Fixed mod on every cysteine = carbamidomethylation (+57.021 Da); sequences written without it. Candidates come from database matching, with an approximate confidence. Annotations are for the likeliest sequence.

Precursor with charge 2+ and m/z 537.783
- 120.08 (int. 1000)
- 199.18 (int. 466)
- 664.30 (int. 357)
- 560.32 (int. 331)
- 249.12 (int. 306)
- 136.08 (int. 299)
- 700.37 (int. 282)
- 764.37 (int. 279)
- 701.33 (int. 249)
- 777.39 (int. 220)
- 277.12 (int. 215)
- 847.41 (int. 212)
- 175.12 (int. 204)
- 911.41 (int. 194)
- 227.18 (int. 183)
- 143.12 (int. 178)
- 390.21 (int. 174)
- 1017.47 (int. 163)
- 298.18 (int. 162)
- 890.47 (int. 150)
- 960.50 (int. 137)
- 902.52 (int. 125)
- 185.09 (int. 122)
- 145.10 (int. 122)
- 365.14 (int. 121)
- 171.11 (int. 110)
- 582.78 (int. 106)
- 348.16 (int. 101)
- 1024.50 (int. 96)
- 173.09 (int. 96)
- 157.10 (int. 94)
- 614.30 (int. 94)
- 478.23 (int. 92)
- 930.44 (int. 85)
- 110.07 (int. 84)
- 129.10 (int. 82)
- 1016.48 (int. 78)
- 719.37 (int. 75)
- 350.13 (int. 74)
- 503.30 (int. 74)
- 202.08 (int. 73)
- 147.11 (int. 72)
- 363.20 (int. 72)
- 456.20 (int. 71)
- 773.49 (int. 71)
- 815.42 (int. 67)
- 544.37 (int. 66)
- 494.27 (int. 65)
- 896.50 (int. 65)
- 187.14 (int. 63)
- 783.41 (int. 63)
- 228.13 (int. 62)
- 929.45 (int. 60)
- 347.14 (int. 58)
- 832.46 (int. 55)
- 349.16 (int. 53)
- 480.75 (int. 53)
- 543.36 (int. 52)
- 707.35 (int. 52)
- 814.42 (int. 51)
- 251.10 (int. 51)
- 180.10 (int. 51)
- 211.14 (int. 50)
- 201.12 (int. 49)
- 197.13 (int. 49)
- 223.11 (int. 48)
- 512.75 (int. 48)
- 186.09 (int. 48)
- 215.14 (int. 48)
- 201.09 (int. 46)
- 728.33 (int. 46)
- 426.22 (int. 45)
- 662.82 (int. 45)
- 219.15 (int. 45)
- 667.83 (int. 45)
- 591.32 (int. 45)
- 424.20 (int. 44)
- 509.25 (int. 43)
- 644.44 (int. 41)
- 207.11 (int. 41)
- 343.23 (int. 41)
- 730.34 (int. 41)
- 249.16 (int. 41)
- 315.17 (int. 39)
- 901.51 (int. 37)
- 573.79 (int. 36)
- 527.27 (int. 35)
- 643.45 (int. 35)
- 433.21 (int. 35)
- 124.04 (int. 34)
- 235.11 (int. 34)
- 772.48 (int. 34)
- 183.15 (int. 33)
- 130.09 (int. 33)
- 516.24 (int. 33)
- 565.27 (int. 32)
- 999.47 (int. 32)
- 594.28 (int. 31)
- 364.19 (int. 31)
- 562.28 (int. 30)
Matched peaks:
- y5, 664.30
- y6, 777.39
- y1, 175.12
- b3, 298.18
- y7, 890.47
- b2, 185.09
- a2, 157.10
- y4, 478.23
- y3, 363.20
- y8 2+, 494.27
Hits: {"SPLIWDTSR": "probable, 90%"}
PTMs: none | Matched intensity: 15% | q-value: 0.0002 | Residues the ladder does not order: T7-S8
Likely interfering peptide: FEAVFSDLSSTNHR (3+), giving b2 277.12, y3 426.22, y4 527.27, y5 614.30, y6 701.33, y7 814.42, y8 929.45, y9 1016.48

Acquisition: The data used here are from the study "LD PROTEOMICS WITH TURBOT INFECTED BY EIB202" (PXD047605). Sample: Scophthalmus maximus. Liver homogenised in sucrose buffer, lipid droplets purified by ultracentrifugation and washing, proteins extracted; 4D label-free LC-MS/MS on Q Exactive HF. Conditions of this sample: material: liver lipid droplets; time: 48 hours post-injection; treatment: PBS injection (control). Protein cleavage by trypsin. Fragment spectra were generated by HCD and measured on Q Exactive HF.